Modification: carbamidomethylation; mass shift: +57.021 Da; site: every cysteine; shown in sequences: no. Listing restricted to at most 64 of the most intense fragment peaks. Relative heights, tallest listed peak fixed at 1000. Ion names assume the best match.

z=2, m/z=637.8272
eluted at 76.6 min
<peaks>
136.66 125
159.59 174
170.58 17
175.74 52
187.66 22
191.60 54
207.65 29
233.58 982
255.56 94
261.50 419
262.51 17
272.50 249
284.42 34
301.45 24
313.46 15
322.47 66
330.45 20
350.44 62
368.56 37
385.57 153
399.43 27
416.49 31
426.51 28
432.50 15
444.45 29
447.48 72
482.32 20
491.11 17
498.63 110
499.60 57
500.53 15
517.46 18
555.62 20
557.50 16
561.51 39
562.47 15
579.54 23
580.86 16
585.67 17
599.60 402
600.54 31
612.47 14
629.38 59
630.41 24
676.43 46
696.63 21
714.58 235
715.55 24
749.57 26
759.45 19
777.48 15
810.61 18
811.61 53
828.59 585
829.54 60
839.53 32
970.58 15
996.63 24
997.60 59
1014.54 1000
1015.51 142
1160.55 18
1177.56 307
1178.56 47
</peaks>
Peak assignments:
m/z 159.59: immonium W
m/z 233.58: a2
m/z 255.56: y2-NH3
m/z 261.50: b2
m/z 272.50: y2
m/z 368.56: y3-NH3
m/z 385.57: y3
m/z 447.48: b3
m/z 498.63: y4
m/z 561.51: b4
m/z 562.47: b4 M+1
m/z 599.60: y5
m/z 600.54: y5 M+1
m/z 676.43: b5
m/z 696.63: y6-H2O
m/z 714.58: y6
m/z 715.55: y6 M+1
m/z 749.57: a6
m/z 811.61: y7-NH3
m/z 828.59: y7
m/z 829.54: y7 M+1
m/z 996.63: y8-H2O
m/z 997.60: y8-NH3
m/z 1014.54: y8
m/z 1015.51: y8 M+1
m/z 1177.56: y9
m/z 1178.56: y9 M+1
Candidate: PYWNDTILPR (99%)
PTMs: none | Chemical formula: C60H87N15O16 | Explained intensity: 83% | Backbone bonds with an ion: 8 of 9 | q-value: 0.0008 | Neutral mass: 1273.640 Da | Peptide ends: one end was not made by the enzyme | Order not shown by the fragments: P9-R10

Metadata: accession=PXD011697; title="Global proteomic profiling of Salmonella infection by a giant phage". Organism of origin: Salmonella phage SPN3US. Recorded for this sample: material: cells; medium: M9CA medium with glucose. The protease here was trypsin. The instrument used was Orbitrap Fusion Lumos. MS2 resolution: low (0.5 m/z tolerance).